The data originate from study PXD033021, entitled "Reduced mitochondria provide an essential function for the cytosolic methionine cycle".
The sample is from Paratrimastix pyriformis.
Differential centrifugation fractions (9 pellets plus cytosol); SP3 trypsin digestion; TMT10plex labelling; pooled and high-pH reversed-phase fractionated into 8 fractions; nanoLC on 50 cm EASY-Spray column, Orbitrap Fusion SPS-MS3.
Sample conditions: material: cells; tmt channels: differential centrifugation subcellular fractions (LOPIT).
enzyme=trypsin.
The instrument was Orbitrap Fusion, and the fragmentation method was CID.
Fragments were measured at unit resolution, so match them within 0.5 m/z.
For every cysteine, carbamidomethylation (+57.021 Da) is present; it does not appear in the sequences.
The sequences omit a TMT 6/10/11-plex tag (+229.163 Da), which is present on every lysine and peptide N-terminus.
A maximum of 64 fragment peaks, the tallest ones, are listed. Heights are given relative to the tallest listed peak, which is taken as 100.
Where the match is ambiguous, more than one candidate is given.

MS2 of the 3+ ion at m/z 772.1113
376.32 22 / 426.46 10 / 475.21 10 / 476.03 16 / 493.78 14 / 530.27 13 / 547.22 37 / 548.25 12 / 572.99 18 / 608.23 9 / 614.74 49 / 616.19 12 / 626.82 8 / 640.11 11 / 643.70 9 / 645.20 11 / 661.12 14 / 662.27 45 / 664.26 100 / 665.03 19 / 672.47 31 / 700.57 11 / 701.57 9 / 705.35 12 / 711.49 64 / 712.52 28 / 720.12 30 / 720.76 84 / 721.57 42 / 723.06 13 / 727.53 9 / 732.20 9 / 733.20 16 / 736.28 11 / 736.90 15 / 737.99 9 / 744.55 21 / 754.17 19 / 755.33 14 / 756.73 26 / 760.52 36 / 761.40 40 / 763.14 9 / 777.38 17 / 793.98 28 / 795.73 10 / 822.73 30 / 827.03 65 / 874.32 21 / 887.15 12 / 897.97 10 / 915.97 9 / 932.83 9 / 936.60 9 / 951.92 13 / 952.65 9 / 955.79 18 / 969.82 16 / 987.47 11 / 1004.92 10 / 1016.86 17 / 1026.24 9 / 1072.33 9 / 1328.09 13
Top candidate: AGAAPFQNLEVLLVDGNK (confident)
Calculated mass: 2313.3098 Da
Bond coverage: 8 of 17
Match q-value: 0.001
Protein match: Uncharacterized protein (PAPYR_2050, A0ABQ8UQQ2)
Location: 122-139
Protein's organism: Paratrimastix pyriformis
Neutral mass: 2313.312 Da
Order not shown by the fragments: A1-L9, G16-N17
Interpreted peaks:
y1: 376.32
y3-NH3: 530.27
y3: 547.22
y3+i: 548.25
y9²⁺: 608.23
b10²⁺: 614.74
y4: 662.27
b11²⁺: 664.26
b12²⁺: 720.76
y5: 761.40
b14²⁺: 827.03
y6: 874.32
y7: 987.47